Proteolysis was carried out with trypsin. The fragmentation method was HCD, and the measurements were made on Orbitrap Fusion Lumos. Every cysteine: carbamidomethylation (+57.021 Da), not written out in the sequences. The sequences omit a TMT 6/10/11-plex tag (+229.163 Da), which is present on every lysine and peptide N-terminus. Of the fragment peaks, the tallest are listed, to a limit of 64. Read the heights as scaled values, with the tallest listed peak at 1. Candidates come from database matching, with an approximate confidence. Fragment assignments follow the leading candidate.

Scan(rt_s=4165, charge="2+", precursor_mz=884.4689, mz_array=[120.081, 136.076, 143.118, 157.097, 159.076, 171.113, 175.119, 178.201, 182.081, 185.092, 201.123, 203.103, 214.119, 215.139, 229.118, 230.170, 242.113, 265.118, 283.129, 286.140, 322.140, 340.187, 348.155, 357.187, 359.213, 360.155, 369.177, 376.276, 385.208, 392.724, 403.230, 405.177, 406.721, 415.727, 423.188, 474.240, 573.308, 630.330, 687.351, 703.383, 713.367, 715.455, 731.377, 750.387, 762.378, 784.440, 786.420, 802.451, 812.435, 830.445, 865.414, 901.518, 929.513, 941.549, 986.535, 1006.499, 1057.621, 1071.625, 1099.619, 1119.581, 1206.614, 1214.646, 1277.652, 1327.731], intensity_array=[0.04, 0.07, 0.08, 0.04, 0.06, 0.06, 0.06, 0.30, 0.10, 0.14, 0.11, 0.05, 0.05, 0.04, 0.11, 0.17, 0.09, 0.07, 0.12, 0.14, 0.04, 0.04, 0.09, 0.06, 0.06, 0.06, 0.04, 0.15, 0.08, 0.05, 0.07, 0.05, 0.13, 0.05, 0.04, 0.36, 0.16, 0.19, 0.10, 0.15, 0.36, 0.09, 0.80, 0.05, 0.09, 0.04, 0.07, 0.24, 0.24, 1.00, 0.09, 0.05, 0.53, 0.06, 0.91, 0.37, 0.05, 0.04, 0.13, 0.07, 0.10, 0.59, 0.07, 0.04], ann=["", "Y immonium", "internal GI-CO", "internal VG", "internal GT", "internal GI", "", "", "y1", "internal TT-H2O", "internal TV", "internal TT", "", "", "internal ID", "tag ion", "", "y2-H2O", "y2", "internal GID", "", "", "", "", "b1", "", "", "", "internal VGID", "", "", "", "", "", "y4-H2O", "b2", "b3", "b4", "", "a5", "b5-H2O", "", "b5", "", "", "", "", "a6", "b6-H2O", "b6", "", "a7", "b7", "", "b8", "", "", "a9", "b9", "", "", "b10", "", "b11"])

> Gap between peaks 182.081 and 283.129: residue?
The gap is 101.048, which matches threonine (T), residue mass 101.048.

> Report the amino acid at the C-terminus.
Y (tyrosine).

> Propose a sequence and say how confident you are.
EDVGTVVGIDLGTTY
Confidence: 0.99
Alternative assignments: none close

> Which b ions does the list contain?
b1, b2, b3, b4, b5, b6, b7, b8, b9, b10 and b11.